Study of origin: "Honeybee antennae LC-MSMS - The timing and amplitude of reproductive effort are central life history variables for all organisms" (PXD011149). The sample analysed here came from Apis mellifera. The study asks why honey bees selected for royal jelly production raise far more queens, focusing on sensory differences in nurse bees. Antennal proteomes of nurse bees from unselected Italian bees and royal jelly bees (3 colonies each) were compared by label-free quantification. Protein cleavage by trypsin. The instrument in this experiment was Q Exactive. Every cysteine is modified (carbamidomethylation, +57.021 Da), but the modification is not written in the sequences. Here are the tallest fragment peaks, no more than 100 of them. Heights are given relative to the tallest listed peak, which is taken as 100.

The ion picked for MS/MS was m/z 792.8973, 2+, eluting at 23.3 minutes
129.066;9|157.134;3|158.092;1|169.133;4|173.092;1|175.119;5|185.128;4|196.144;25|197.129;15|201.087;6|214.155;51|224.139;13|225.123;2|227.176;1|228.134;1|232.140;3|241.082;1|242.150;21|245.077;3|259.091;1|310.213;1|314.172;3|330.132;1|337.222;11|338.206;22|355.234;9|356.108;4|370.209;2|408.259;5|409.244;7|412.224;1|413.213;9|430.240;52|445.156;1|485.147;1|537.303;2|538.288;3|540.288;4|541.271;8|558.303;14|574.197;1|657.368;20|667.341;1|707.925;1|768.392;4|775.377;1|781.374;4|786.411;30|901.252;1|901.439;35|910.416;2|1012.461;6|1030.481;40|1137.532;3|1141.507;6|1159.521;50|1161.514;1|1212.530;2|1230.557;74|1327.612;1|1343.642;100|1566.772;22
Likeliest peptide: QILAEEDEVQPTGR
Chance of being right: 0.99
Modifications: none
Elemental formula: C66H109N19O26
Calculated mass: 1583.7791 Da
Matched intensity: 87%
Backbone bonds with an ion: 11 of 13
Organism: Apis mellifera
What each peak is:
mz,ion
175.12,y1
232.14,y2
430.24,y4
558.30,y5
657.37,y6
786.41,y7
901.44,y8
1030.48,y9
1159.52,y10
1230.56,y11
1343.64,y12
242.15,b2
355.23,b3
158.09,y1-NH3
413.21,y4-NH3
540.29,y5-H2O
541.27,y5-NH3
768.39,y7-H2O
1012.46,y9-H2O
1141.51,y10-H2O
224.14,b2-H2O
225.12,b2-NH3
337.22,b3-H2O
338.21,b3-NH3
408.26,b4-H2O
409.24,b4-NH3
537.30,b5-H2O
538.29,b5-NH3
781.37,b7-H2O
910.42,b8-H2O
1137.53,b10-H2O
214.16,a2
157.13,int. LA-CO
173.09,int. AE-CO
185.13,int. LA
201.09,int. AE
227.18,int. IL
228.13,int. VQ
241.08,int. EE-H2O
245.08,int. ED
259.09,int. EE
314.17,int. LAE
330.13,int. AEE
445.16,int. AEED